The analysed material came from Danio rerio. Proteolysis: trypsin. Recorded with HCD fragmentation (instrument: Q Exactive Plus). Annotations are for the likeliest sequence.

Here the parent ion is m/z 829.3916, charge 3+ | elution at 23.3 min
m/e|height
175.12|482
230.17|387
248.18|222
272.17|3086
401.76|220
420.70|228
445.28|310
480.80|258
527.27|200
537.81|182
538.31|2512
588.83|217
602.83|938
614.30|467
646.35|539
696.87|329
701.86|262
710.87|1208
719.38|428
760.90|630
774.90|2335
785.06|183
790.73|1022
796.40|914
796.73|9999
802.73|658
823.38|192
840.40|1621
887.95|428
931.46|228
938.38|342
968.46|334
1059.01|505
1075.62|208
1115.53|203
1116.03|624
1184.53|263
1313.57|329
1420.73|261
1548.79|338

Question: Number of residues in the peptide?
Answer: A total of 17 residues.

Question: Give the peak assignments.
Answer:
mz,ion
175.12,y1
272.17,y2
938.38,y7
401.76,b3 2+
445.28,b4 2+
480.80,b5 2+
1075.62,b6
538.31,b6 2+
602.83,b7 2+
646.35,b8 2+
1420.73,b9
710.87,b9 2+
1548.79,b10
774.90,b10 2+
887.95,b12 2+
931.46,b13 2+
527.27,y4-H3PO4
614.30,y5-H3PO4
840.40,y7-H3PO4
420.70,y7-H3PO4 2+
968.46,y8-H3PO4
1184.53,y10-H3PO4
1313.57,y11-H3PO4
701.86,b9-H2O 2+
1059.01,b15-H3PO4 2+
796.73,p-H3PO4 3+
823.38,p-H2O 3+
230.17,cleaved tag

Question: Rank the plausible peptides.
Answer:
* [+229.1629]-K[+229.1629]QSSADESEQPESWS[+79.9663]PR, probability 0.99

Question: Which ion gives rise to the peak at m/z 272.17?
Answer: The signal at m/z 272.17 is annotated y2: the last 2 residues (PR), charge 1+.

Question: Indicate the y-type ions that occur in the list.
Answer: y1, y2 and y7.

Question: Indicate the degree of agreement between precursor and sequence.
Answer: Using the theoretical m/z of 829.3915, one obtains an error of +0.1 ppm.